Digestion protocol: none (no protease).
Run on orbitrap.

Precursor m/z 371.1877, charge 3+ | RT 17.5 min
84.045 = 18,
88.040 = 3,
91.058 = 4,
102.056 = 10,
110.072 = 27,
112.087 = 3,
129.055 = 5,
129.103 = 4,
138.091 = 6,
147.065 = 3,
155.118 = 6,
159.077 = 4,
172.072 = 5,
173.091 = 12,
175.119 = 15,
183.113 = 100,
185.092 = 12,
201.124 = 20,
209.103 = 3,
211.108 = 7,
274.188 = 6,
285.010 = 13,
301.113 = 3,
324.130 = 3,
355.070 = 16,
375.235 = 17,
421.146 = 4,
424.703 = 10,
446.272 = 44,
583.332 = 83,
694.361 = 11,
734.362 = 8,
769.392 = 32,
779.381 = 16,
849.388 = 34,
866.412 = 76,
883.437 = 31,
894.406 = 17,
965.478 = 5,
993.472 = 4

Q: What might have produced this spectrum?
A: EVNGEHATVR 99%

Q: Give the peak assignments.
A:
583.332	y5
866.412	y8-NH3
446.272	y4
769.392	y7
883.437	y8
110.072	H immonium
201.124	a2
84.045	E-H2O immonium
375.235	y3
175.119	y1
173.091	internal-AT
694.361	y6-H2O
102.056	a1
211.108	b2-H2O
274.188	y2
965.478	y9-NH3
172.072	internal-NG
209.103	internal-HA
324.130	internal-GEH
112.087	R-NH3 immonium
301.113	internal-NGE

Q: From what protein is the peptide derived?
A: Tubulin-specific chaperone E (TBCE, Q15813), residues 15 to 24.

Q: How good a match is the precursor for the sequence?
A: Calculated m/z: 371.1879; error: -0.5 ppm.

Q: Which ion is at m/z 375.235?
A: Peak at m/z 375.235, assigned y3: the last 3 residues (TVR), charge 1+.

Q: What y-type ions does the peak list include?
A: y1, y2, y3, y4, y5, y7 and y8.